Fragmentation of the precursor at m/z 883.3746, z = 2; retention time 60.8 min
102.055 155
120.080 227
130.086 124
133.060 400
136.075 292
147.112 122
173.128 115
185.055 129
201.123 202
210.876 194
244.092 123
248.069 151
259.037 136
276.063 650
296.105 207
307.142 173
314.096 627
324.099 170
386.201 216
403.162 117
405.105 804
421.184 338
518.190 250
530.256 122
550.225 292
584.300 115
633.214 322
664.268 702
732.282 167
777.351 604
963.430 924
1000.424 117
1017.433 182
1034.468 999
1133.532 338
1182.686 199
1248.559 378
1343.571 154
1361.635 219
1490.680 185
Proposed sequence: DC(cam)EIDVAWLNENC(cam)K
Confidence: 99%
Formula: C73H112N20O27S2
Calculated monoisotopic mass: 1764.7447 Da
Precursor error: -5.7 ppm
Protein: Adenosylhomocysteinase (LOC116299112, A0A6P8I4X0)
Position in protein: 306-319
Precursor neutral mass: 1764.735 Da
Annotated peaks: 1034.47 [y8]; 963.43 [y7]; 405.11 [b3]; 664.27 [y5]; 276.06 [b2]; 777.35 [y6]; 1248.56 [y10]; 1133.53 [y9]; 421.18 [y3]; 633.21 [b5]; 550.23 [y4]; 518.19 [b4]; 1361.64 [y11]; 1490.68 [y12]; 1017.43 [y8-NH3]; 307.14 [y2]; 732.28 [b6]; 102.06 [imm E]; 248.07 [a2]; 130.09 [y1-NH3]; 244.09 [NE internal]; 147.11 [y1]; 403.16 [C(cam)EI internal]

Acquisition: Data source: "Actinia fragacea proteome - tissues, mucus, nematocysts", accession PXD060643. Sampled organism(s): Actinia fragacea. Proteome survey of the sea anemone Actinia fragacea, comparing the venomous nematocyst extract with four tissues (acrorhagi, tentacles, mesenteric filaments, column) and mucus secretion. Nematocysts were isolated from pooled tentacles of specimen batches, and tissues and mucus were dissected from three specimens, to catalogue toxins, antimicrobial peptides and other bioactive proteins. Sample conditions: extract: SDT buffer protein extract, trypsin digest. The enzyme used for digestion was trypsin. Instrument: Q Exactive HF; fragmentation: HCD.